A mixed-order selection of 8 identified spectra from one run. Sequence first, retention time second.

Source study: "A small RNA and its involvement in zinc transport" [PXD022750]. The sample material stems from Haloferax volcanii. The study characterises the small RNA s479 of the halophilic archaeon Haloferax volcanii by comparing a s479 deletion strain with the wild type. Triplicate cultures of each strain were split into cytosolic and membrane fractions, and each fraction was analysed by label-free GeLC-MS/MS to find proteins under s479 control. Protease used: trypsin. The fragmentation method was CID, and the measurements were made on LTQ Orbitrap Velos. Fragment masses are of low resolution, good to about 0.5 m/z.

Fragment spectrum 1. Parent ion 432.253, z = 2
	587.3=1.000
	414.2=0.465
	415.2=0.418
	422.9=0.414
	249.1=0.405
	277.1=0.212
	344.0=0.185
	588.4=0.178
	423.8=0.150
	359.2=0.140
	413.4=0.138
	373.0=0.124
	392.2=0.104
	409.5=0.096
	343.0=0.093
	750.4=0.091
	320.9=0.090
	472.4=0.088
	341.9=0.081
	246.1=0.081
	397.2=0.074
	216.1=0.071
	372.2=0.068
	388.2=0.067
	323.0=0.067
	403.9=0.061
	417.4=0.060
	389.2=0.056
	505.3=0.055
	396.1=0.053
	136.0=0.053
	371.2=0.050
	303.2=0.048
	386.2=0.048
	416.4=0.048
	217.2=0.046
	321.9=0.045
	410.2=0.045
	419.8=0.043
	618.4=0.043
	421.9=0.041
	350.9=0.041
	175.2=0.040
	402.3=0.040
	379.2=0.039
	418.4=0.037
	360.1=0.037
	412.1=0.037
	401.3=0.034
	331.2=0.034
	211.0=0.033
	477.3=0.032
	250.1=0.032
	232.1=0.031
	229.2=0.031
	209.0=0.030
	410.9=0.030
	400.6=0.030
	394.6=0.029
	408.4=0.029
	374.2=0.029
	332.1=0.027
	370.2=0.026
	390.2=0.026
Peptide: LYDLIAR (0.99)
What each peak is:
m/z 175.2: y1
m/z 246.1: y2
m/z 359.2: y3
m/z 472.4: y4
m/z 587.3: y5
m/z 750.4: y6
m/z 277.1: b2
m/z 392.2: b3
m/z 505.3: b4
m/z 618.4: b5
m/z 249.1: a2
m/z 477.3: a4
m/z 422.9: parent-H2O++
m/z 136.0: Y immonium
m/z 360.1: y3 isotope
m/z 588.4: y5 isotope
Recorded at 45.6 min

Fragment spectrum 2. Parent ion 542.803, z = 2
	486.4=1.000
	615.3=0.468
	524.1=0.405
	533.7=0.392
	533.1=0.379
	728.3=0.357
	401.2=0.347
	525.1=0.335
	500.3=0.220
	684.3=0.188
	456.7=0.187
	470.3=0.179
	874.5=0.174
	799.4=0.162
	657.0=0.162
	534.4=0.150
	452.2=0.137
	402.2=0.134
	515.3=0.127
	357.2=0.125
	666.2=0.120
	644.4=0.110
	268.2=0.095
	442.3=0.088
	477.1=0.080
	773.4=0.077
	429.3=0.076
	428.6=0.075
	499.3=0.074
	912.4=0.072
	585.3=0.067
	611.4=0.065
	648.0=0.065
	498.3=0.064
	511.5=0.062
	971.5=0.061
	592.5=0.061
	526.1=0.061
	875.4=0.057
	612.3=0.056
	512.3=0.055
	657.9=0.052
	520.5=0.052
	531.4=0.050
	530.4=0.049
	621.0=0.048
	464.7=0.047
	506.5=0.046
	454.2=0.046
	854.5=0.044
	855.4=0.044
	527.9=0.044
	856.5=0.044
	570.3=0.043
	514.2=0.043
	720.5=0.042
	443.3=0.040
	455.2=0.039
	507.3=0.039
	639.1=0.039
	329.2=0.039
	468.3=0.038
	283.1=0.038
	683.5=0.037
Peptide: ATLALDVPER (0.99)
What each peak is:
m/z 401.2: y3
m/z 500.3: y4
m/z 615.3: y5
m/z 728.3: y6
m/z 799.4: y7
m/z 912.4: y8
m/z 456.7: y8++
m/z 357.2: b4
m/z 470.3: b5
m/z 585.3: b6
m/z 684.3: b7
m/z 268.2: b3-H2O
m/z 452.2: b5-H2O
m/z 329.2: a4
m/z 442.3: a5
m/z 533.7: parent-H2O++
m/z 402.2: y3 isotope
Recorded at 43.1 min

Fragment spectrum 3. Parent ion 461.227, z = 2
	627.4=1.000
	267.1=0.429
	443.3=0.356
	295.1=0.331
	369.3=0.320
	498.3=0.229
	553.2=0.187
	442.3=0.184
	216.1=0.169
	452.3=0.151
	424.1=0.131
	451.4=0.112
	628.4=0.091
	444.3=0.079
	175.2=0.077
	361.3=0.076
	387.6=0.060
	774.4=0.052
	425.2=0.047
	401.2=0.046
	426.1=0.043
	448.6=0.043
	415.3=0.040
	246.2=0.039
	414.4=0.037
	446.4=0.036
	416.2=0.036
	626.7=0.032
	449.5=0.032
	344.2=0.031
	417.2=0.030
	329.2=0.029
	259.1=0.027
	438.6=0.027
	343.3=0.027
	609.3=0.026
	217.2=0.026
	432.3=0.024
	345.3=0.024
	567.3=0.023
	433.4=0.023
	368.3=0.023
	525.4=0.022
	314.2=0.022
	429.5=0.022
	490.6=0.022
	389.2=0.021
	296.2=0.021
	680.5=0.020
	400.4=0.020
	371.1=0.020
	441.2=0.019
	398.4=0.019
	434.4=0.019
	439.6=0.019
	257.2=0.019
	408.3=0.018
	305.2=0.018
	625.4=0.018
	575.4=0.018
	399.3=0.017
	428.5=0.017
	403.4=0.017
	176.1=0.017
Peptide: FFEEPPR (0.99)
What each peak is:
m/z 175.2: y1
m/z 369.3: y3
m/z 498.3: y4
m/z 627.4: y5
m/z 774.4: y6
m/z 295.1: b2
m/z 424.1: b3
m/z 553.2: b4
m/z 609.3: y5-H2O
m/z 267.1: a2
m/z 452.3: parent-H2O++
m/z 425.2: b3 isotope
m/z 628.4: y5 isotope
Recorded at 34.8 min

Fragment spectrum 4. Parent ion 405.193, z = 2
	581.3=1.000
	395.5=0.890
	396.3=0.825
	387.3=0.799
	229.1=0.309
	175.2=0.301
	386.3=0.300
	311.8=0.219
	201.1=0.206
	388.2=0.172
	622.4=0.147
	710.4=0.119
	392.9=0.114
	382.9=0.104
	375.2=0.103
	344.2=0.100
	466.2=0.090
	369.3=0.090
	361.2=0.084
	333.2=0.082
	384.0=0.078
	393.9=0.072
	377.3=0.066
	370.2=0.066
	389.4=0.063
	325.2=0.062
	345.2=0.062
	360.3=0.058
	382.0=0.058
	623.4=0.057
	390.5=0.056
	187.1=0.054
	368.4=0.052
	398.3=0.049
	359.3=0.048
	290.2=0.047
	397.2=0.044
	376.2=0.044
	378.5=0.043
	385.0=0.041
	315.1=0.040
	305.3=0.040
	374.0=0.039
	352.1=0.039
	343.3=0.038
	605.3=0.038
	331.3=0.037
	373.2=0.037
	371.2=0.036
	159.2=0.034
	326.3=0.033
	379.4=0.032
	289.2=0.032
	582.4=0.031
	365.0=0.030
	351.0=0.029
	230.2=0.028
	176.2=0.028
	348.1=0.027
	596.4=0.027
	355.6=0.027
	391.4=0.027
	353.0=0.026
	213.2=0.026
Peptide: VEDAGYR (0.98)
What each peak is:
m/z 175.2: y1
m/z 466.2: y4
m/z 581.3: y5
m/z 710.4: y6
m/z 229.1: b2
m/z 344.2: b3
m/z 377.3: y3-H2O
m/z 201.1: a2
m/z 582.4: y5 isotope
Recorded at 13.3 min

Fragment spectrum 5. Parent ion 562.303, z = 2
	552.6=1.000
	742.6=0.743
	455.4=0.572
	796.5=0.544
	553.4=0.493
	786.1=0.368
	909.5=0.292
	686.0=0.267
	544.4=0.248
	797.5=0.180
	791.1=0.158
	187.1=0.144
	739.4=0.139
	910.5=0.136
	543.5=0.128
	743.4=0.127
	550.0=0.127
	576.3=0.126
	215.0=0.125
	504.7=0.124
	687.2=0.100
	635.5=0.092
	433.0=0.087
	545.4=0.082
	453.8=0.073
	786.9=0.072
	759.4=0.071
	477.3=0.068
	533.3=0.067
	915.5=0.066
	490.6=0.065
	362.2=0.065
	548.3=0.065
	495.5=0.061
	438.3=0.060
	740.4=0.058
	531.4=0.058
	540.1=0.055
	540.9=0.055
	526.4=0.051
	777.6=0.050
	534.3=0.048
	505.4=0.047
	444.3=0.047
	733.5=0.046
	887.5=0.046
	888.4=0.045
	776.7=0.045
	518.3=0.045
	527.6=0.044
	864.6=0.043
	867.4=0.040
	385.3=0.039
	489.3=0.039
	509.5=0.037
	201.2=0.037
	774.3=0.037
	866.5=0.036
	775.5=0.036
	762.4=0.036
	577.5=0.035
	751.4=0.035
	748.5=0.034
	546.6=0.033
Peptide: DVLGYVDSKK (0.99)
What each peak is:
m/z 362.2: y3
m/z 477.3: y4
m/z 576.3: y5
m/z 739.4: y6
m/z 796.5: y7
m/z 909.5: y8
m/z 455.4: y8++
m/z 504.7: y9++
m/z 215.0: b2
m/z 385.3: b4
m/z 548.3: b5
m/z 762.4: b7
m/z 187.1: a2
m/z 577.5: y5 isotope
m/z 740.4: y6 isotope
m/z 797.5: y7 isotope
m/z 910.5: y8 isotope
Recorded at 38.2 min

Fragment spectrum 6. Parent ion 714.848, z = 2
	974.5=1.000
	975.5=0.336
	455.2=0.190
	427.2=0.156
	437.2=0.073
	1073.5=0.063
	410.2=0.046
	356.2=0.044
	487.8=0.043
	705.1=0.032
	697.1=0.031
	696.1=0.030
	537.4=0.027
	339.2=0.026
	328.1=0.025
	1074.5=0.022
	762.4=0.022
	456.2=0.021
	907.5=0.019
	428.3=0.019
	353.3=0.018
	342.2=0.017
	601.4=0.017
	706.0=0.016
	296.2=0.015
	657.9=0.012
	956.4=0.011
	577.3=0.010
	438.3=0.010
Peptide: GGIGAVPDGQMEAAR (0.99)
What each peak is:
m/z 577.3: y5
m/z 762.4: y7
m/z 974.5: y9
m/z 487.8: y9++
m/z 1073.5: y10
m/z 537.4: y10++
m/z 356.2: b5
m/z 455.2: b6
m/z 956.4: y9-H2O
m/z 339.2: b5-NH3
m/z 437.2: b6-H2O
m/z 328.1: a5
m/z 427.2: a6
m/z 438.3: b6-H2O isotope
m/z 456.2: b6 isotope
m/z 975.5: y9 isotope
m/z 1074.5: y10 isotope
Recorded at 35.9 min

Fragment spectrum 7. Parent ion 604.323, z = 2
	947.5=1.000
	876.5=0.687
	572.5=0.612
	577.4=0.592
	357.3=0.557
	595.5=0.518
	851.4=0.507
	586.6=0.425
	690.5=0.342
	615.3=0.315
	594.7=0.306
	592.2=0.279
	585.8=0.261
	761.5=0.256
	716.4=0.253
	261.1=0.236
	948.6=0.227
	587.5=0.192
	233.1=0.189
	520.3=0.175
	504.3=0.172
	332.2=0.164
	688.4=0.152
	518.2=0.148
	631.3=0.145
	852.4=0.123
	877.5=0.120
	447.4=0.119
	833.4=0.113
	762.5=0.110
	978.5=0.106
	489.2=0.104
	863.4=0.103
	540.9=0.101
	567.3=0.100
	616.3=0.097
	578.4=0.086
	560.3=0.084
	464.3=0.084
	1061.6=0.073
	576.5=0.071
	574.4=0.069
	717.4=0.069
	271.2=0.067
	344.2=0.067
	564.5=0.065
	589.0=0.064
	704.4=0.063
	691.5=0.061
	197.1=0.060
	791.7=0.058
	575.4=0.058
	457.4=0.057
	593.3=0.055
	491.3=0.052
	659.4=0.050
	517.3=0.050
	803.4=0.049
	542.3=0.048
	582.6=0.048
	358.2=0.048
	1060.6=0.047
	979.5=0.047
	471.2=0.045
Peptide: M(ox)LADALGYPLK (0.99)
What each peak is:
m/z 357.3: y3
m/z 520.3: y4
m/z 577.4: y5
m/z 690.5: y6
m/z 761.5: y7
m/z 876.5: y8
m/z 947.5: y9
m/z 1060.6: y10
m/z 261.1: b2
m/z 332.2: b3
m/z 518.2: b5
m/z 631.3: b6
m/z 688.4: b7
m/z 851.4: b8
m/z 1061.6: b10
m/z 560.3: y5-NH3
m/z 833.4: b8-H2O
m/z 233.1: a2
m/z 595.5: parent-H2O++
m/z 358.2: y3 isotope
m/z 578.4: y5 isotope
m/z 691.5: y6 isotope
m/z 762.5: y7 isotope
m/z 852.4: b8 isotope
m/z 877.5: y8 isotope
m/z 948.6: y9 isotope
Recorded at 52.9 min

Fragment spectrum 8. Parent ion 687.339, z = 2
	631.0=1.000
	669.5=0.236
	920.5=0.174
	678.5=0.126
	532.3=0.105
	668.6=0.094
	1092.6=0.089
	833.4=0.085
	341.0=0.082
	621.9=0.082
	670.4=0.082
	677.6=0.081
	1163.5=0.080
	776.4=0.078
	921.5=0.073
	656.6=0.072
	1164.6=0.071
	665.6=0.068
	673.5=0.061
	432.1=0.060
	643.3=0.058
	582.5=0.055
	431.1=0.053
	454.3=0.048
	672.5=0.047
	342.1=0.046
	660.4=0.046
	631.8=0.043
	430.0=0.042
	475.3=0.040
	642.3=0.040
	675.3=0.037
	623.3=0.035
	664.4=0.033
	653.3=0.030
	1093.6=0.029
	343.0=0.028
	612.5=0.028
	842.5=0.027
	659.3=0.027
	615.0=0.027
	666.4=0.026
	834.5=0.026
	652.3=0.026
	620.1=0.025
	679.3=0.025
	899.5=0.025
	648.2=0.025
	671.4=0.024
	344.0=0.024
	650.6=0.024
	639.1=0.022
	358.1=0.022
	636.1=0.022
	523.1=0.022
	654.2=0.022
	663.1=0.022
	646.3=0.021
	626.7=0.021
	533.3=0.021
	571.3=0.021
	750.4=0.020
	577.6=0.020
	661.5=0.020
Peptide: IPAGDSGPFGPSSGK (0.99)
What each peak is:
m/z 475.3: y5
m/z 532.3: y6
m/z 776.4: y8
m/z 833.4: y9
m/z 920.5: y10
m/z 1092.6: y12
m/z 1163.5: y13
m/z 631.0: y14++
m/z 454.3: b5
m/z 842.5: b9
m/z 899.5: b10
m/z 621.9: y14-H2O++
m/z 678.5: parent-H2O++
m/z 533.3: y6 isotope
m/z 834.5: y9 isotope
m/z 921.5: y10 isotope
m/z 1093.6: y12 isotope
m/z 1164.6: y13 isotope
Recorded at 34.1 min